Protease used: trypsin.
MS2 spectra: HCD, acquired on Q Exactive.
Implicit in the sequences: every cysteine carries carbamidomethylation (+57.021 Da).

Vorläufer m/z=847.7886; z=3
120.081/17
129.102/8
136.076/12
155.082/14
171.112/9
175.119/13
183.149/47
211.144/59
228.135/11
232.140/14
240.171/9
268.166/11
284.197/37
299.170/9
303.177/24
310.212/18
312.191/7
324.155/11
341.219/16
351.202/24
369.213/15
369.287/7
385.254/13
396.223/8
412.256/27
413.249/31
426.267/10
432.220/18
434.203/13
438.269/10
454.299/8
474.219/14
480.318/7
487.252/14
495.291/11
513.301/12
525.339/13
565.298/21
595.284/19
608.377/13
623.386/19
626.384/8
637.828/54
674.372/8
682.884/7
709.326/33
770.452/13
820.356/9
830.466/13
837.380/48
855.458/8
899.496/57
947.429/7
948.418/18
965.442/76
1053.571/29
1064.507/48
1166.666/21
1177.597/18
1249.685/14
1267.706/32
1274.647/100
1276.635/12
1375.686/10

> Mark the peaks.
175.119: y_1, 232.140: y_2, 303.177: y_3, 432.220: y_4, 595.284: y_5, 709.326: y_6, 837.380: y_7, 965.442: y_8, 1064.507: y_9, 1177.597: y_10, 1274.647: y_11, 637.828: y_11 2+, 1375.686: y_12, 413.249: b_4, 623.386: b_6, 770.452: b_7, 899.496: b_8, 1053.571: b_10, 1166.666: b_11, 1267.706: b_12, 682.884: b_13 2+, 820.356: y_7-NH3, 947.429: y_8-H2O, 948.418: y_8-NH3, 474.219: y_8-H2O 2+, 396.223: b_4-NH3, 1249.685: b_12-H2O, 674.372: b_13-NH3 2+, 385.254: a_4, 155.082: PG internal, 171.112: GL internal, 183.149: IP-CO internal, 211.144: IP internal, 228.135: NI internal, 268.166: PGL internal, 310.212: PLV internal, 312.191: LTP internal, 341.219: LVQ internal, 369.213: PGLT internal, 438.269: NIPI internal, 487.252: PIFE internal, 120.081: imm(F), 136.076: imm(Y)

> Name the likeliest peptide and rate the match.
KGNIPIFEPGLTPLVQQNYEAGR (99%)